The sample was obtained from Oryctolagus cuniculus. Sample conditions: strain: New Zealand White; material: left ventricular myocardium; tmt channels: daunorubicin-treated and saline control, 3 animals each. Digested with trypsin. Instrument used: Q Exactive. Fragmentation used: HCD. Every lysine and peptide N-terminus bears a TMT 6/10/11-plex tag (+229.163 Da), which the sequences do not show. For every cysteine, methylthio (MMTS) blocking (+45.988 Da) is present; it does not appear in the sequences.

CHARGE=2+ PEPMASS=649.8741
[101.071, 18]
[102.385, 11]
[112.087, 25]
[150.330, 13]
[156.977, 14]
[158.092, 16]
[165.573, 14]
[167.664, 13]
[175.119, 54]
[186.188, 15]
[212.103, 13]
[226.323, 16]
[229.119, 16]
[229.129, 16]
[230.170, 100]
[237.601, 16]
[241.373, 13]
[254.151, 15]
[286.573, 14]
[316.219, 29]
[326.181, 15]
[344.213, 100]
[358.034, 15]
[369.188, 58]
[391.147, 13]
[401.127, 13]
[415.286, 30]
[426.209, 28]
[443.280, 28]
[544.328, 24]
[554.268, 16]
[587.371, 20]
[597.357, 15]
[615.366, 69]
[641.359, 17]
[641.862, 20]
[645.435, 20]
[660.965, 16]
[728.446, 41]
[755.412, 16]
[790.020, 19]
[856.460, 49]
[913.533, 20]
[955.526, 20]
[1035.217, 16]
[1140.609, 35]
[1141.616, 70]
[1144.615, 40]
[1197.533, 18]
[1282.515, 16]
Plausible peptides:
1) NVTAIQGPGGR | 99%
Formula: C52[13C]4H96N17[15N]O17; Calculated mass: 1297.7305 Da; Share of listed intensity explained: 63%; Cleavages seen: 7 of 10; Protein match: Isocitrate dehydrogenase [NAD] subunit, mitochondrial (IDH3A, A0A5F9DEX9); Location: 155-165
Fragment matches: imm(Q) (101.071), imm(R-NH3) (112.087), y1-NH3 (158.092), y1 (175.119), int GPG (212.103), cleaved tag (230.170), a1 (316.219), b1 (344.213), y4-NH3 (369.188), a2 (415.286), y5-NH3 (426.209), b2 (443.280), b3 (544.328), y6-NH3 (554.268), a4 (587.371), b4-H2O (597.357), b4 (615.366), parent-NH3^2 (641.359), parent-NH3^2 M+1 (641.862), b5 (728.446), y8 (755.412), y9 (856.460), b7 (913.533), y10 (955.526)